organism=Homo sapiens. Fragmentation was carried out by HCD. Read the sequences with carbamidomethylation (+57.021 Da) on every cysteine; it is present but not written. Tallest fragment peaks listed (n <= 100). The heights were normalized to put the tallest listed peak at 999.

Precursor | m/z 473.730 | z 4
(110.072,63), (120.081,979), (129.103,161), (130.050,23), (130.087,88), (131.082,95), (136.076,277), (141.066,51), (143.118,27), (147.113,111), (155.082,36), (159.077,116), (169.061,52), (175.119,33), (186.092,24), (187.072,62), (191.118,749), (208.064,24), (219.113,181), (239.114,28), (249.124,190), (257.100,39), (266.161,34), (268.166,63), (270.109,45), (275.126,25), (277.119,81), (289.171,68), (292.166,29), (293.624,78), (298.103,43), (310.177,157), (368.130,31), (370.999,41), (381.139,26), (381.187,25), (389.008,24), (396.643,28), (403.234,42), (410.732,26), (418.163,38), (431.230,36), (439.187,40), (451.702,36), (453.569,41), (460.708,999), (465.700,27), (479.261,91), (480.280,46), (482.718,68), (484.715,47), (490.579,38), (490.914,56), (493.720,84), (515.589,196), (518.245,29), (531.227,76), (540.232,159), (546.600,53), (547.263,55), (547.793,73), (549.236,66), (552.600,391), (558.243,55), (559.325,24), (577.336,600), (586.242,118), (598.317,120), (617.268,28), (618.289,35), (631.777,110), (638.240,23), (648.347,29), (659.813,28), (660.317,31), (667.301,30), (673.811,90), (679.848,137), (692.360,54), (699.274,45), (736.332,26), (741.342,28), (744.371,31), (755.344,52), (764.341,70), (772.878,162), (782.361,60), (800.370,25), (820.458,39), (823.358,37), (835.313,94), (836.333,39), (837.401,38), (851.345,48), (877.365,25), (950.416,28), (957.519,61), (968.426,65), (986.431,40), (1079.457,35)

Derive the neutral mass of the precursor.
1890.891 Da, the result of (m/z minus 1.00728) times 4.

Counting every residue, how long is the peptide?
Residue count: 16.

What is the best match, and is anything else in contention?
{"AFEGEYTHHKDPGIYK": "99%"}

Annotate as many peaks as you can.
y(1)	147.113
y(2)	310.177
y(4)	480.280
y(5)	577.336
y(5)(2+)	289.171
y(6)	692.360
y(7)	820.458
y(7)(2+)	410.732
y(8)	957.519
y(8)(2+)	479.261
y(9)(2+)	547.793
y(10)(2+)	598.317
y(11)(2+)	679.848
y(11)(3+)	453.569
y(12)(2+)	744.371
y(13)(2+)	772.878
y(13)(3+)	515.589
y(14)(2+)	837.401
b(2)	219.113
y(1)-H2O	129.103
y(1)-NH3	130.087
y(2)-H2O	292.166
a(2)	191.118
internal PG	155.082
internal EG-CO	159.077
internal EG-H2O	169.061
internal EG	187.072
internal TH	239.114
internal FE-CO	249.124
internal HK	266.161
internal PGI	268.166
internal DPG	270.109
internal HH	275.126
internal FE	277.119
internal HKD	381.187
internal PGIY	431.230
internal HHKD	518.245
Imm-H	110.072
Imm-F	120.081
Imm-Y	136.076

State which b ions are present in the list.
b2.

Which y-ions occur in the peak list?
y1, y2, y4, y5, y6, y7, y8, y9, y10, y11, y12, y13 and y14.